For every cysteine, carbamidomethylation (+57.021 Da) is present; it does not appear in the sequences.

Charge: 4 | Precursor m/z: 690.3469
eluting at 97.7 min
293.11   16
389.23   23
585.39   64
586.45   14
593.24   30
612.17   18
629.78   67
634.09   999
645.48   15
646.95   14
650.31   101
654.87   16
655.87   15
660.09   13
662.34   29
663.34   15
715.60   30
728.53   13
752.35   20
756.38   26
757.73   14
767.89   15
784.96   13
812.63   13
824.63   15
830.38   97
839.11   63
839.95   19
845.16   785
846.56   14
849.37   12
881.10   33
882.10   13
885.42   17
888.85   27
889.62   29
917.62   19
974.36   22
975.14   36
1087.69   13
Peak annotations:
b14^2+	845.16
y5	585.39
b15^2+	881.10
y7	756.38
y3	389.23
y5 isotope	586.45
Top candidate: ILPYQQGDFEALYEALEGNPVTIR with a sodium ion in place of a proton (+21.982 Da) (unlocalised)
Match confidence: 40%
Close rivals: none
Precursor neutral mass: 2757.358 Da

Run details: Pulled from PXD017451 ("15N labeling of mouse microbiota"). Digestion: trypsin. Run on LTQ Orbitrap Elite, fragmented with CID. MS2 resolution: low (0.5 m/z tolerance).